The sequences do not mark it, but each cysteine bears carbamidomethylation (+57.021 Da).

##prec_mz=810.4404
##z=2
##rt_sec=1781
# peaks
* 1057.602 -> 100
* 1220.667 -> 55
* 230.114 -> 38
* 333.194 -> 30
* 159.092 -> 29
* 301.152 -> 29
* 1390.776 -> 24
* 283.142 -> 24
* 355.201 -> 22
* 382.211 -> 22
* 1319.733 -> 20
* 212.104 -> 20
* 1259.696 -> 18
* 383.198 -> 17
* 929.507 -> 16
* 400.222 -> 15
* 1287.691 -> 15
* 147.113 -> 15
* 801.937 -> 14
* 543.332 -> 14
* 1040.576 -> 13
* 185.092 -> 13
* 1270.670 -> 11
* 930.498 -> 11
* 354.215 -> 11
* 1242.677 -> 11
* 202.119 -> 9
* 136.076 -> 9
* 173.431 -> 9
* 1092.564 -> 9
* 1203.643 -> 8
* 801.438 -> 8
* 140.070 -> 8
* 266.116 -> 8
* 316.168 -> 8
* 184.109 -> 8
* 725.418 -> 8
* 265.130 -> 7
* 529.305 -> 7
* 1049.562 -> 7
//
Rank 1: QTAVYPNRFPLWK (0.99)
Modifications: none | Calculated monoisotopic mass: 1618.8620 Da | Explained intensity: 81% | Bonds covered: 7 of 12 | Measured neutral mass: 1618.866 Da
Peak annotations: 1057.602: y8, 1220.667: y9, 230.114: b2, 333.194: y2, 159.092: W immonium, 301.152: b3, 1390.776: y11, 283.142: b3-H2O, 382.211: b4-H2O, 1319.733: y10, 212.104: b2-H2O, 1259.696: a11, 383.198: b4-NH3, 400.222: b4, 1287.691: b11, 147.113: y1, 801.937: p-NH3++, 543.332: y4, 1040.576: y8-NH3, 1270.670: b11-NH3, 202.119: a2, 136.076: Y immonium, 1203.643: y9-NH3, 801.438: p-H2O++, 316.168: y2-NH3, 725.418: int PNRFPL, 529.305: y8++

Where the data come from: Species sampled: Fusobacterium nucleatum subsp. nucleatum ATCC 23726. Recorded for this sample: strain: ATCC 23726. Cleavage enzyme: trypsin. The fragmentation method was HCD, and the measurements were made on Orbitrap Fusion.